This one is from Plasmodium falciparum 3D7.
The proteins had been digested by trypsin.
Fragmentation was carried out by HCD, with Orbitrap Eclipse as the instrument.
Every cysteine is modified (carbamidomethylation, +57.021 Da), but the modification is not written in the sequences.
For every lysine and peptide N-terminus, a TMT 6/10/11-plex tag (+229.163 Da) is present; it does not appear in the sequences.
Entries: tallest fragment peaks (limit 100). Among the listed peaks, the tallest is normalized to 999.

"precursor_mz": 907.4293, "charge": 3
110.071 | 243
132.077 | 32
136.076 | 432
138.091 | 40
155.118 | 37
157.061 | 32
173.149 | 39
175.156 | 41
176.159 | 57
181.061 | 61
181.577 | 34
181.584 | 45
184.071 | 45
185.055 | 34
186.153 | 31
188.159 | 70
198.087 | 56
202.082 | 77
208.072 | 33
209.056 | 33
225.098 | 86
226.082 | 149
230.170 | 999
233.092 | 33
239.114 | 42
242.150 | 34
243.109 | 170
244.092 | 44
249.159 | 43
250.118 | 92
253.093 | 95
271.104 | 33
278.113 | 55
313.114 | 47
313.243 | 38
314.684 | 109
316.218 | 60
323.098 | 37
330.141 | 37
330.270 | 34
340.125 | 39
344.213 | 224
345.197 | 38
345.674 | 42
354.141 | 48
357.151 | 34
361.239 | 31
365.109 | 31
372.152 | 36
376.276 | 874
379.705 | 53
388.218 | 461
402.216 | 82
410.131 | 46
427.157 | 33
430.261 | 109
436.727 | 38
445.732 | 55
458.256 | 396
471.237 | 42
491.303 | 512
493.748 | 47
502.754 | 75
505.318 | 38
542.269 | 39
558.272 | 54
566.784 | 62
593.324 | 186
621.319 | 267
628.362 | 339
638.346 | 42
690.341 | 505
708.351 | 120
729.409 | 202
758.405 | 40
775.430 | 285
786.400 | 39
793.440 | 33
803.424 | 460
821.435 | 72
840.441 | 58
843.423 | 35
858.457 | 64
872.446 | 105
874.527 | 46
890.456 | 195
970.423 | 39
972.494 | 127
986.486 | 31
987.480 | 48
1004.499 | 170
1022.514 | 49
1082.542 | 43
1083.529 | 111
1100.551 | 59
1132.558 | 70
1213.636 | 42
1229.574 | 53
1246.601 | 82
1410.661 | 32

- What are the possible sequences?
  NNYSIS(ph)NQNYIQNETHDK
Match confidence: 85%
Competing matches: NNYS(ph)ISNQNYIQNETHDK, probability 10%
The peaks do not settle the modification site.

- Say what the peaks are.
  H immonium	110.071
Y immonium	136.076
int HD-CO	225.098
int NE-H2O	226.082
cleaved tag	230.170
int TH	239.114
int IQ	242.150
int NQ	243.109
int NE	244.092
int NY-CO	250.118
int HD	253.093
int NY	278.113
y3++	314.684
a1	316.218
b1	344.213
int THD	354.141
int NQN	357.151
int QNE	372.152
y1	376.276
a2	430.261
b2	458.256
y2	491.303
y7-NH3++	542.269
a3	593.324
b3	621.319
y3	628.362
b4-H2O	690.341
b4	708.351
y4	729.409
a5	793.440
b5-H2O	803.424
b5	821.435
y5-H2O	840.441
y5	858.457
b6-H3PO4	890.456
b6-H2O	970.423
y6	972.494
b7-H3PO4	1004.499
y7-H2O	1082.542
y7-NH3	1083.529
y7	1100.551
b8-H3PO4	1132.558
y8	1213.636
b9-H3PO4	1246.601

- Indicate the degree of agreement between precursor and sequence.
  Compared with the calculated m/z (907.4288), the error amounts to +0.6 ppm.

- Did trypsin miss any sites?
  None.

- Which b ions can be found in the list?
  b1, b2, b3, b4 and b5.